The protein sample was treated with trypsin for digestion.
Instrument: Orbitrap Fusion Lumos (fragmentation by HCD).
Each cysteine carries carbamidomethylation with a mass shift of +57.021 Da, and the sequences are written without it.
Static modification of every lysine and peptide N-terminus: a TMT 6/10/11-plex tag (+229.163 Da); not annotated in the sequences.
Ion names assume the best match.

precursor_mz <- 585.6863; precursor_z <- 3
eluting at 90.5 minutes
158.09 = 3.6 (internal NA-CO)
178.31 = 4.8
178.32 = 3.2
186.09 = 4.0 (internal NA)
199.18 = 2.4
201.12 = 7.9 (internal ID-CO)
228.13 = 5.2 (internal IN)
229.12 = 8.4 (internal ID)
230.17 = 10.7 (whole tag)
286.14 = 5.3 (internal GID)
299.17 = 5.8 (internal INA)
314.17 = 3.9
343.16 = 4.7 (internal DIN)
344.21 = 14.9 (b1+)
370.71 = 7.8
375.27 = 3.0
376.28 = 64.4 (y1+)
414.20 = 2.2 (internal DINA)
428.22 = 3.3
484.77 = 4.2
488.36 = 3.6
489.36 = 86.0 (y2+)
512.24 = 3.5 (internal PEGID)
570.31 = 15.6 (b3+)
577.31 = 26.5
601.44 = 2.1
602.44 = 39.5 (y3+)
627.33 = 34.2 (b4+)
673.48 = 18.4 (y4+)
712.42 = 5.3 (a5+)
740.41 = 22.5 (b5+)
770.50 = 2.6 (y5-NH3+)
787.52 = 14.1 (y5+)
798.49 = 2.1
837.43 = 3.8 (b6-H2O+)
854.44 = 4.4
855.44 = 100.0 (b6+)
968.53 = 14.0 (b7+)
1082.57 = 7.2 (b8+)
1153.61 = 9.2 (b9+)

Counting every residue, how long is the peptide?
12 amino acid residues.

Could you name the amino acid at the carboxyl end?
Lysine, symbol K.

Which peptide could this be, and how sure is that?
NPEGIDINALIK (prob. 99%)

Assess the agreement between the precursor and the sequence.
The m/z should be 585.6854 in theory, so the error is +1.5 ppm.